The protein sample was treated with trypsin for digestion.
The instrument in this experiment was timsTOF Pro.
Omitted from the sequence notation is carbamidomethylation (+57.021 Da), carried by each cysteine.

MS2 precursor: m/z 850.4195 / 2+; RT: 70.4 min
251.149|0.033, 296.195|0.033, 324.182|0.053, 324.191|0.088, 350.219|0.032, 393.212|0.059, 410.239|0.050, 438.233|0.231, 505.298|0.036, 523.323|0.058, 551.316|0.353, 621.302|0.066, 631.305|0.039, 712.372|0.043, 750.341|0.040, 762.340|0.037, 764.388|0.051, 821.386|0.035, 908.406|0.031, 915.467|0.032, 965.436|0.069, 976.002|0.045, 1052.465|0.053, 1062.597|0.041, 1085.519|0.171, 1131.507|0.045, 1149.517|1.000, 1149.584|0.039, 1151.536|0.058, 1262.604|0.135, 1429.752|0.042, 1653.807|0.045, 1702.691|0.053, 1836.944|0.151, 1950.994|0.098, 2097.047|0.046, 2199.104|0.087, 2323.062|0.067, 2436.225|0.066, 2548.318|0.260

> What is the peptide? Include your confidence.
(pyro)-QLVNLPSGSAEGEIM(ox)R
Confidence: 99%
Close rivals: -

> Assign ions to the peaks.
[(621.302, "y5"), (750.341, "y6"), (821.386, "y7"), (908.406, "y8"), (965.436, "y9"), (1052.465, "y10"), (1149.517, "y11"), (1262.604, "y12"), (324.191, "b3"), (438.233, "b4"), (551.316, "b5"), (1085.519, "y11-CH4SO"), (1131.507, "y11-H2O"), (296.195, "a3"), (410.239, "a4"), (523.323, "a5")]

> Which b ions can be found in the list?
b3, b4 and b5.